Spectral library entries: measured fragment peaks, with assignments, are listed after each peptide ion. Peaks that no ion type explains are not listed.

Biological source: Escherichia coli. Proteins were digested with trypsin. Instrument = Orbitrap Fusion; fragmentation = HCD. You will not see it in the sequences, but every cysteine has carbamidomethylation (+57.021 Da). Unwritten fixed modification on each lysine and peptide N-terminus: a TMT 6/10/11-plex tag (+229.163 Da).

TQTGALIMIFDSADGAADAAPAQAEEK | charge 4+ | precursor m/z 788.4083
<peaks>
* 120.081;13 F immonium
* 141.102;7 internal AP-CO
* 169.097;10 internal AP
* 187.071;5 internal AD
* 200.103;6 internal AQ
* 217.136;8 internal IM-CO
* 230.113;11 internal QT
* 244.092;8 internal ADG
* 245.131;6 internal IM
* 258.108;8 internal AAD
* 263.102;5 internal FD
* 297.155;17 internal PAQ
* 315.129;9 internal ADGA
* 331.224;5 b1
* 368.192;7 internal APAQ
* 376.282;34 y1
* 408.229;7 y5-H2O²⁺
* 492.766;4 y7-NH3²⁺
* 501.280;21 y7²⁺
* 505.324;27 y2
* 616.357;4 y3-H2O
* 617.352;10 b4
* 634.367;32 y3
* 660.393;7 a5
* 687.389;4 y4-H2O
* 688.388;61 b5
* 705.403;40 y4
* 773.477;6 a6
* 801.472;100 b6
* 816.437;9 y5-NH3
* 833.462;15 y5
* 904.499;11 y6
* 914.556;69 b7
* 1001.551;80 y7
* 1045.596;53 b8
* 1072.588;11 y8
* 1143.625;7 y9
* 1158.680;17 b9
* 1258.652;5 y10
* 1329.690;4 y11
</peaks>
Certainty: 0.99

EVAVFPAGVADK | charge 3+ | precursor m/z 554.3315
<peaks>
* 120.080;35 F immonium
* 141.102;12 internal PA-CO
* 169.097;16 internal PA
* 245.128;3 internal FP
* 331.224;3 a1
* 359.218;9 b1
* 376.281;62 y1
* 430.292;5 a2
* 443.766;8 y7²⁺
* 458.287;19 b2
* 491.308;39 y2
* 501.328;5 a3
* 529.324;61 b3
* 562.345;78 y3
* 600.397;9 a4
* 628.392;100 b4
* 661.414;6 y4
* 718.435;33 y5
* 747.466;11 a5
* 775.460;94 b5
* 789.472;19 y6
* 886.525;10 y7
* 1000.572;15 b8
</peaks>
Certainty: 0.99

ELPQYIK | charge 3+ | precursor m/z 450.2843
<peaks>
* 136.075;40 Y immonium
* 331.224;8 a1
* 359.219;50 b1
* 376.281;77 y1
* 444.308;13 a2
* 472.302;100 b2
* 489.365;52 y2
* 569.355;7 b3
* 652.428;27 y3
* 669.419;10 a4
* 697.413;25 b4
* 763.461;5 y4-NH3
* 832.482;3 a5
* 860.477;4 b5
</peaks>
Certainty: 0.98

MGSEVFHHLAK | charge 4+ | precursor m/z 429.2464
<peaks>
* 110.071;51 H immonium
* 120.081;20 F immonium
* 223.155;14 internal HL-CO
* 247.130;6 internal HH-CO
* 251.150;16 internal HL
* 257.139;10 internal FH-CO
* 275.125;15 internal HH
* 285.134;34 internal FH
* 333.222;12 a1
* 349.234;42 y4²⁺
* 361.217;24 b1
* 376.282;45 y1
* 390.243;5 a2
* 417.764;17 y5²⁺
* 418.238;51 b2
* 447.319;100 y2
* 477.275;29 a3
* 487.260;28 b3-H2O
* 491.298;6 y6²⁺
* 505.270;53 b3
* 540.832;3 y7²⁺
* 560.403;78 y3
* 606.318;35 a4
* 616.302;6 b4-H2O
* 634.312;59 b4
* 697.461;44 y4
* 705.385;4 a5
* 733.381;11 b5
* 880.449;10 b6
* 1017.507;5 b7
</peaks>
Certainty: 0.99

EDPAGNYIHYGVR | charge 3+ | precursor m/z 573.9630
<peaks>
* 110.071;22 H immonium
* 136.076;54 Y immonium
* 158.092;4 y1-NH3
* 172.072;4 internal GN
* 175.119;19 y1
* 221.092;2 internal YG
* 251.150;5 internal IH
* 273.135;9 internal HY-CO
* 301.129;13 internal HY
* 314.182;3 y3-NH3
* 316.169;44 y5²⁺
* 331.209;21 y3
* 358.151;3 internal HYG
* 372.711;4 y6²⁺
* 414.214;5 internal YIH
* 457.219;5 internal HYGV
* 477.246;8 y4-NH3
* 494.272;61 y4
* 568.287;3 precursor-NH3³⁺
* 613.807;3 b9²⁺
* 614.305;11 y5-NH3
* 623.820;3 y11²⁺
* 631.331;100 y5
* 642.336;24 b4
* 699.357;39 b5
* 744.415;35 y6
* 813.399;82 b6
* 907.477;12 y7
* 948.467;17 a7
* 976.462;32 b7
* 1021.520;5 y8
* 1061.544;3 a8
* 1072.520;2 b8-NH3
* 1078.541;11 y9
* 1089.545;10 b8
* 1149.578;4 y10
</peaks>
Certainty: 0.99